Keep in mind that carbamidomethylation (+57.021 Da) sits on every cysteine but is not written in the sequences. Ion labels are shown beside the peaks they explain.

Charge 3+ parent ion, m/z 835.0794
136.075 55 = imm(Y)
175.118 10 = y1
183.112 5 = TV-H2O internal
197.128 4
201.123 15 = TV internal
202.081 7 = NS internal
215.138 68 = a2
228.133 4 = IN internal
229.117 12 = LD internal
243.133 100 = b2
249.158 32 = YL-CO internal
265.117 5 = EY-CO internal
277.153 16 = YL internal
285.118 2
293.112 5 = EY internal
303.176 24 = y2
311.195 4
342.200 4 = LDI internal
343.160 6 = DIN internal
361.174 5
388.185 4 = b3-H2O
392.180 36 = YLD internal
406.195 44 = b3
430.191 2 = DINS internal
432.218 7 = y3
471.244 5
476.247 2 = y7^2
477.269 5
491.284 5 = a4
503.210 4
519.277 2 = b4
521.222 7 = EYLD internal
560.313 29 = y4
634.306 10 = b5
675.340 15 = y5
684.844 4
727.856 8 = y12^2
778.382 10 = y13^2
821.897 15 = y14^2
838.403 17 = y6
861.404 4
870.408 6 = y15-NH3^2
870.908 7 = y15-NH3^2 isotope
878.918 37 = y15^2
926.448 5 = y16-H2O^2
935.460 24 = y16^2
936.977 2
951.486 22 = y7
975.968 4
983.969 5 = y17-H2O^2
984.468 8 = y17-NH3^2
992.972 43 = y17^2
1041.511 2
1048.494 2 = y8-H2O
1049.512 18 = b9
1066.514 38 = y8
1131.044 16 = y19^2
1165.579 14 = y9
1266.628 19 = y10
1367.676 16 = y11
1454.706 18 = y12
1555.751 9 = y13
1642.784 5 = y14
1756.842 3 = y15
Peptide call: LEYLDINSTSTTVDLYDKEQR
How sure: near certain
PTMs: none
Formula: C108H171N27O41
Matched intensity: 95%
Cleavages seen: 19 of 20
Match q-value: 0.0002
Protein's organism: Saccharomyces cerevisiae
Measured neutral mass: 2502.216 Da
Order not fixed by the main ion series: L1-E2

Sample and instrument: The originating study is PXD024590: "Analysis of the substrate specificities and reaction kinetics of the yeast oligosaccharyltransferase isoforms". The biological source of the sample is Saccharomyces cerevisiae. Digested with trypsin. Data were collected with HCD fragmentation on Q Exactive.